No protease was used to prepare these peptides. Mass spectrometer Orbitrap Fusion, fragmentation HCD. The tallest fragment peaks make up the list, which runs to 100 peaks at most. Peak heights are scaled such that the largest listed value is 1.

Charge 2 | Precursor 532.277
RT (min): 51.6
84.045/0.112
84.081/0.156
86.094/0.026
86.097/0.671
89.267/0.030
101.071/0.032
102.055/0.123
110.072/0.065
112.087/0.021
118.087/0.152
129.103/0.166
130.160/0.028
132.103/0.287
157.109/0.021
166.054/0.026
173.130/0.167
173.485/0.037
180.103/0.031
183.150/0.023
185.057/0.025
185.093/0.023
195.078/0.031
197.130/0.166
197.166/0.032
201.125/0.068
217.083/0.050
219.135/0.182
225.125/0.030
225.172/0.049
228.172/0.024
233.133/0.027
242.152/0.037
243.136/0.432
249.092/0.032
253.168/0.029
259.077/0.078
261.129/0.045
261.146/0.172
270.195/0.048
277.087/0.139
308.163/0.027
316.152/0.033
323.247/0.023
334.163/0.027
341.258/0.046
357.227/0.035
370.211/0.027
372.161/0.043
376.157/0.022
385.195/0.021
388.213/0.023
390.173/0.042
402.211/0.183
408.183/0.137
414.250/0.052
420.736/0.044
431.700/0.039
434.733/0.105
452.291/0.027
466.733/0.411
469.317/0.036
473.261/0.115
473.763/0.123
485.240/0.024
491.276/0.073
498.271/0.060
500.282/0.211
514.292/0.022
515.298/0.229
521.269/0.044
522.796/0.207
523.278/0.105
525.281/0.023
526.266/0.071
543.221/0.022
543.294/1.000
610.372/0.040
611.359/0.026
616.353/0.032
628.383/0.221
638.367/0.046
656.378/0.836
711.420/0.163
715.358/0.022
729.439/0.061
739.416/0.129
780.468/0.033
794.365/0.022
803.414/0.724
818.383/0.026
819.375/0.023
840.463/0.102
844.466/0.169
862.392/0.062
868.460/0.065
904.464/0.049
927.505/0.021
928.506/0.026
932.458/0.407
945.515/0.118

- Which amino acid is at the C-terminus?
  Leucine or isoleucine, symbol L/I.

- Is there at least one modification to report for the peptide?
  Yes. On the peptide: oxidation on M7.

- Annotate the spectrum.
  132.103 y_1 +L, 261.146 y_2 +E, 408.183 y_3 +M[Oxidation], 521.269 y_4 +I, 794.365 y_7 +SGE, 270.195 b_2 +RI, 357.227 b_3 +S, 414.250 b_4 +G, 543.294 b_5 +E, 656.378 b_6 +I, 803.414 b_7 +M[Oxidation], 402.211 b_7++, 932.458 b_8 +E, 466.733 b_8++, 243.136 y_2-H2O, 390.173 y_3-H2O, 253.168 b_2-NH3, 525.281 b_5-H2O, 526.266 b_5-NH3, 638.367 b_6-H2O, 739.416 b_7-CH4SO, 868.460 b_8-CH4SO, 515.298 a_5, 628.383 a_6, 904.464 a_8, 500.282 p-CH4SO++, 523.278 p-H2O++, 173.130 internal-IS-CO, 201.125 internal-IS, 233.133 internal-IM[Oxidation]-CO, 249.092 internal-M[Oxidation]E-CO, 259.077 internal-M[Oxidation]E-H2O, 261.129 internal-IM[Oxidation], 277.087 internal-M[Oxidation]E, 84.045 imm. E-H2O, 86.097 imm. L/I, 102.055 imm. E, 112.087 imm. R-NH3

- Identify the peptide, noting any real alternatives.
  RISGEIM[Oxidation]EL [almost certain]
Apparently also in the isolation window: KVLQM[Oxidation]LDTV (2+, m/z 531.80): 118.087 y_1, 219.135 y_2, 228.172 b_2, 334.163 y_3, 341.258 b_3, 469.317 b_4, 616.353 b_5, 729.439 b_6, 844.466 b_7, 945.515 b_8